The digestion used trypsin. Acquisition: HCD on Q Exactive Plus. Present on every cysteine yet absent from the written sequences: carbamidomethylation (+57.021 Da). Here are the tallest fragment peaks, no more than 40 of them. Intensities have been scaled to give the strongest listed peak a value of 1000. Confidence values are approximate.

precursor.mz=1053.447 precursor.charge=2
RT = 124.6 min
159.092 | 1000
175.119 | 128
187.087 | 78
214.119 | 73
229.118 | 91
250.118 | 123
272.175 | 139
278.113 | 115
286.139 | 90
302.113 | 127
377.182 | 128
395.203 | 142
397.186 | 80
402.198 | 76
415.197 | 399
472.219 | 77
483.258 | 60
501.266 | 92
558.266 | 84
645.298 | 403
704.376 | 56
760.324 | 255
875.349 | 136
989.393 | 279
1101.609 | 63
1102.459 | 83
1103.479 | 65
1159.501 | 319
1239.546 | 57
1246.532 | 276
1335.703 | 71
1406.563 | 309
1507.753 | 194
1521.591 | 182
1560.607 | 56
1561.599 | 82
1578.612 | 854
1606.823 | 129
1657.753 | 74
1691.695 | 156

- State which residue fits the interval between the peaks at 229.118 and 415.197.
  The residue matching the gap of 186.079 is tryptophan (W), residue mass 186.079.

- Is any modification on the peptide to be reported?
  Yes, the peptide carries deamidation on N6.

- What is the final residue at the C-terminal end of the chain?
  Arginine, symbol R.

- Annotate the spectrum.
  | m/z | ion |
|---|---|
| 175.119 | y1 |
| 395.203 | y3 |
| 558.266 | y4 |
| 645.298 | y5 |
| 760.324 | y6 |
| 875.349 | y7 |
| 989.393 | y8 |
| 1159.501 | y10 |
| 1246.532 | y11 |
| 1406.563 | y12 |
| 1521.591 | y13 |
| 1578.612 | y14 |
| 1691.695 | y15 |
| 229.118 | b2 |
| 415.197 | b3 |
| 1560.607 | y14-H2O |
| 397.186 | b3-H2O |
| 286.139 | int(LGN[Deamidated]) |
| 302.113 | int(DW) |
| 472.219 | int(DWLG) |
| 159.092 | imm W |
| 1561.599 | y14-H2O isotope |

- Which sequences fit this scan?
  LDWLGN[Deamidated]CSGLNDDSYGYR (prob. 0.99)

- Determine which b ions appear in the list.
  b2 and b3.

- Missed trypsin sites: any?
  Missed cleavages: none.

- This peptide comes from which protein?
  Sodium/potassium-transporting ATPase subunit beta-1 (Atp1b1, P14094), residues 153 to 170.